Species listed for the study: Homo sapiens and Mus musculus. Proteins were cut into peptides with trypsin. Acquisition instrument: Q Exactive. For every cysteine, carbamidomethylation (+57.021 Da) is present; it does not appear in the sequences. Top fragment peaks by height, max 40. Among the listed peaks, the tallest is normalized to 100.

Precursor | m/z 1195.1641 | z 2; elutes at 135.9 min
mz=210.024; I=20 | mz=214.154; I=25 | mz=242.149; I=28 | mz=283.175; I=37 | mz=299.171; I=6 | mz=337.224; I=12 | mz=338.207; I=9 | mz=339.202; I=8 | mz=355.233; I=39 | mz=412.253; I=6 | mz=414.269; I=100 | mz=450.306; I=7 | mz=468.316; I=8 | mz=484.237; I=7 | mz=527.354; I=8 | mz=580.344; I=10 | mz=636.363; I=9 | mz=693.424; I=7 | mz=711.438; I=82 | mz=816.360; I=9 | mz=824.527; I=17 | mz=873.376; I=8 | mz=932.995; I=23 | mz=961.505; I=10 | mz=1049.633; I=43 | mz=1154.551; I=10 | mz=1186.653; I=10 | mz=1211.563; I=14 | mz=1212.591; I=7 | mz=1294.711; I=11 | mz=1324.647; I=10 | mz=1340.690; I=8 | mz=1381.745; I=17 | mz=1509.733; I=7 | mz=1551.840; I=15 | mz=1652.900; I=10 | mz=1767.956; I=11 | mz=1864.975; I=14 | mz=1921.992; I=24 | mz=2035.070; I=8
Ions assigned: {"214.154": "a2", "242.149": "b2", "283.175": "int(PGK)", "337.224": "b3-H2O", "338.207": "b3-NH3", "339.202": "int(PGAL)", "355.233": "b3", "414.269": "y4", "450.306": "b4-H2O", "468.316": "b4", "484.237": "int(PN[+0.9840]TGL)", "527.354": "y5", "580.344": "int(PSLPGK)", "693.424": "y7-H2O", "711.438": "y7", "824.527": "y8", "932.995": "y20²⁺", "961.505": "y21²⁺", "1049.633": "y11", "1186.653": "prec-NH3²⁺", "1294.711": "y14", "1340.690": "b14", "1381.745": "y15", "1551.840": "y17", "1652.900": "y18", "1864.975": "y20", "1921.992": "y21", "2035.070": "y22"}
Best hit: QILLGPN[+0.9840]TGLSGGMPGALPSLPGKI
Estimated confidence: 0.98
Molecular formula: C107H181N27O32S; Precursor mass error: +2.1 ppm; Backbone bonds with an ion: 13 of 24; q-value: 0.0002; Protein: Mitochondrial import receptor subunit TOM22 homolog (TOMM22, Q9NS69); Residues: 118-142; Taxon: Homo sapiens; Measured neutral mass: 2388.314 Da; Residues whose order the peaks leave open: Q1-I2, P6-N7, G9-L10, G12-M14, P15-A17, P19-S20, P22-I25